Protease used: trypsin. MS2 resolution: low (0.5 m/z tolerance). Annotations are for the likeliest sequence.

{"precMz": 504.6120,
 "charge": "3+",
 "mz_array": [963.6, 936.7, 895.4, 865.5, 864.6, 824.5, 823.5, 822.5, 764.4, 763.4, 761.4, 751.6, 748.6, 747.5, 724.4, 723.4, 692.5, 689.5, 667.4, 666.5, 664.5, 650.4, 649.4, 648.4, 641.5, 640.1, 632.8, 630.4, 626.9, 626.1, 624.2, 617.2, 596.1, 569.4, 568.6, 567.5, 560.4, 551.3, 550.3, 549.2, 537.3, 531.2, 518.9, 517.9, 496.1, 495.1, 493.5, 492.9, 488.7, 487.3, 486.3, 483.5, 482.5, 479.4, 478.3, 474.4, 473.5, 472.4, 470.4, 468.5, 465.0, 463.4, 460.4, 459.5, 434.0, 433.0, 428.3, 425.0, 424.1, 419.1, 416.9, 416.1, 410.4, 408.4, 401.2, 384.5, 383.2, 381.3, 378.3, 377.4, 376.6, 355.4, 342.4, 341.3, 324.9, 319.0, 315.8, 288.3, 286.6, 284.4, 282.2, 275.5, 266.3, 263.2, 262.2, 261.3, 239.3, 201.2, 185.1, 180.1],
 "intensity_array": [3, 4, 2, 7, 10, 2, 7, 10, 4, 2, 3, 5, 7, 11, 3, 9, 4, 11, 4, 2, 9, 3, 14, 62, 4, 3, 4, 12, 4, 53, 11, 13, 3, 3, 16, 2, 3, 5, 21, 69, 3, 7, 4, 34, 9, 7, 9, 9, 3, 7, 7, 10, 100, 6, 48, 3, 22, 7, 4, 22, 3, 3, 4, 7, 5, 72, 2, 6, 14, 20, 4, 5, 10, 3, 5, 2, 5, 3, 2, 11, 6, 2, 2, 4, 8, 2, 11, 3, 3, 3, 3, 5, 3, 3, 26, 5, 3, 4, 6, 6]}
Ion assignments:
262.2	y2
478.3	y4
549.2	y5
648.4	y6
324.9	y6^2
761.4	y7
692.5	y12^2
664.5	b5
864.6	b7
433.0	b7^2
963.6	b8
482.5	b8^2
517.9	b9^2
568.6	b10^2
626.1	b11^2
630.4	y6-18
315.8	y6-18^2
473.5	b8-18^2
479.4	y4 isotope
550.3	y5 isotope
649.4	y6 isotope
865.5	b7 isotope
Shortlist:
#1 KKPFYSIVATDSR, very high, 99%
Mods: none | Precursor mass error: -0.1 ppm | Matched intensity: 59%